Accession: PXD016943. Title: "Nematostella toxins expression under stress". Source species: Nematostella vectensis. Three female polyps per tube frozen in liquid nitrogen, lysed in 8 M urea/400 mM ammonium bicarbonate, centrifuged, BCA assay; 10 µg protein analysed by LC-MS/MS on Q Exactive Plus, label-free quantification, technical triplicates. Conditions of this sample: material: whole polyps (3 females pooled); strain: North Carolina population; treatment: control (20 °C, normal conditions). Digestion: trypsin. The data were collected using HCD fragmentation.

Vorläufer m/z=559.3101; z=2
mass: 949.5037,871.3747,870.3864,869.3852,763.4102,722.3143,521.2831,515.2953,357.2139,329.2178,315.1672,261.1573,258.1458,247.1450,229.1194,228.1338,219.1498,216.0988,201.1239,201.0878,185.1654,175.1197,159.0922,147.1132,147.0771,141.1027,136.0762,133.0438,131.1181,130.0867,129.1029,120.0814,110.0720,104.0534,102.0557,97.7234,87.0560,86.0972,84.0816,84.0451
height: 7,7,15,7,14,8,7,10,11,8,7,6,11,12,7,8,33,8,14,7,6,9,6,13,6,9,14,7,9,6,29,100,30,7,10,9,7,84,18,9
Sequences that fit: {"APSVTFPSGVR": "90%"}
PTMs: none; Molecular formula: C50H80N14O15; Calculated monoisotopic mass: 1116.5928 Da; Matched intensity: 28%; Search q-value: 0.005
Peak assignments: 120.0814 Imm-F, 763.4102 y7, 258.1458 y5 2+, 515.2953 y5, 175.1197 y1, 141.1027 a2, 228.1338 a3, 949.5037 y9